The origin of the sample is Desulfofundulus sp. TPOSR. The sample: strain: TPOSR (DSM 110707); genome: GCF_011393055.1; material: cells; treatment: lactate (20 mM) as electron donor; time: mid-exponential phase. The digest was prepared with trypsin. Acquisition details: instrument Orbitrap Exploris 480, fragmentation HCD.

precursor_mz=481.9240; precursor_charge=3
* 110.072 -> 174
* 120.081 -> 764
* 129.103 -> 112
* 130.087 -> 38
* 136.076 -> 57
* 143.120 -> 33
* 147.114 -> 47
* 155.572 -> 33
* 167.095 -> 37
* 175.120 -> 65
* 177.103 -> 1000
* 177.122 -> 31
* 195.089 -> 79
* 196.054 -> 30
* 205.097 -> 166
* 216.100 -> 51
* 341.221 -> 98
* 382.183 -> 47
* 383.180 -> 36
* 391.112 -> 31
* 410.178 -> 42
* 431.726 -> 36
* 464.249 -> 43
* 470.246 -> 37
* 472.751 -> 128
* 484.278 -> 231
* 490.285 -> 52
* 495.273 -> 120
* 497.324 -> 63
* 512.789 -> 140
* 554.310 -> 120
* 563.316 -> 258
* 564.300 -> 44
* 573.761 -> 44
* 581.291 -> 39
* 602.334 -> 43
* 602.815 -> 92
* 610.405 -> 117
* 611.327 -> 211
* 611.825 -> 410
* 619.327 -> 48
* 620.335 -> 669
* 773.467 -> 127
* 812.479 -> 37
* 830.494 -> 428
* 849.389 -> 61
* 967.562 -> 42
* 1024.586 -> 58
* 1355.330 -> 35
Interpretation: GFNTGHGYIRPPK
Probability: 99%
Modifications: none | Elemental formula: C66H98N20O17 | Theoretical neutral mass: 1442.7419 Da | Precursor error: +5.7 ppm | Matched intensity: 83% | Cleavages seen: 10 of 12 | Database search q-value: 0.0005 | Precursor neutral mass: 1442.750 Da
Fragment matches: y1 at 147.11; y3 at 341.22; y4 at 497.32; y5 at 610.41; y6 at 773.47; y7 at 830.49; y8 at 967.56; y8 2+ at 484.28; y9 at 1024.59; y9 2+ at 512.79; y10 2+ at 563.32; y11 2+ at 620.34; b2 at 205.10; y1-H2O at 129.10; y1-NH3 at 130.09; y10-H2O 2+ at 554.31; y11-H2O 2+ at 611.33; y11-NH3 2+ at 611.83; a2 at 177.10; internal-GH-CO at 167.10; internal-GH at 195.09; internal-NT at 216.10; internal-NTGH at 410.18; imm. H at 110.07; imm. F at 120.08; imm. Y at 136.08